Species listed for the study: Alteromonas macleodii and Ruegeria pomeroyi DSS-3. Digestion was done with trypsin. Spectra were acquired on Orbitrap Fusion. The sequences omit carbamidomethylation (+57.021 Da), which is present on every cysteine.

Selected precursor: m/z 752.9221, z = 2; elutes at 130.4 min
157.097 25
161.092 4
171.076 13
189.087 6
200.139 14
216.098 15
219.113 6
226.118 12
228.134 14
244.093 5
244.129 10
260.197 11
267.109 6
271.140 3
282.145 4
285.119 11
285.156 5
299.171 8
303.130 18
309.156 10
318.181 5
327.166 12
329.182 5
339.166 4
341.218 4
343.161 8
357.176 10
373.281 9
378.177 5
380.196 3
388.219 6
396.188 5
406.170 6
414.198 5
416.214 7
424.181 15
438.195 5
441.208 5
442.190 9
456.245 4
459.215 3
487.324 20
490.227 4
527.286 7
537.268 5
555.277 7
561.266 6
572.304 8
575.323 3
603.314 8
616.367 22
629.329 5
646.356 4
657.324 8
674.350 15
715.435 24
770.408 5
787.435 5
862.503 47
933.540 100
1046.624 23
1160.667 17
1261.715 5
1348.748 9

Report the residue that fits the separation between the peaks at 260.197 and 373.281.
The difference is 113.084, which corresponds to leucine or isoleucine (L/I), residue mass 113.084.

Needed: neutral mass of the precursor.
In daltons, 1503.830, from (m/z − 1.00728) × 2.

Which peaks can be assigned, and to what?
260.197  y2+ +LK
373.281  y3+ +L
487.324  y4+ +N
616.367  y5+ +E
715.435  y6+ +V
862.503  y7+ +F
933.540  y8+ +A
1046.624  y9+ +I
1160.667  y10+ +N
1261.715  y11+ +T
1348.748  y12+ +S
157.097  b2+ +GV
244.129  b3+ +S
459.215  b5+ +TN
572.304  b6+ +I
226.118  b3-H2O+
327.166  b4-H2O+
441.208  b5-H2O+
442.190  b5-NH3+
555.277  b6-NH3+
161.092  internal ST-CO
171.076  internal ST-H2O
189.087  internal ST
200.139  internal NI-CO
216.098  internal TN
219.113  internal AF
228.134  internal NI
244.093  internal EN
285.119  internal STN-H2O
299.171  internal NIA
303.130  internal STN
318.181  internal AFV
329.182  internal TNI
339.166  internal ENL-H2O
341.218  internal NLL
343.161  internal VEN
357.176  internal ENL
416.214  internal STNI
456.245  internal VENL
490.227  internal FVEN

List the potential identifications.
{"GVSTNIAFVENLLK": "secure"}

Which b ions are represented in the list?
b2, b3, b5 and b6.

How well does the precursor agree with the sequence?
Compared with the calculated m/z (752.9221), the error amounts to 0.0 ppm.

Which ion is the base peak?
The annotation at m/z 933.540 is y8+, which stands for the last 8 residues (AFVENLLK), charge 1+.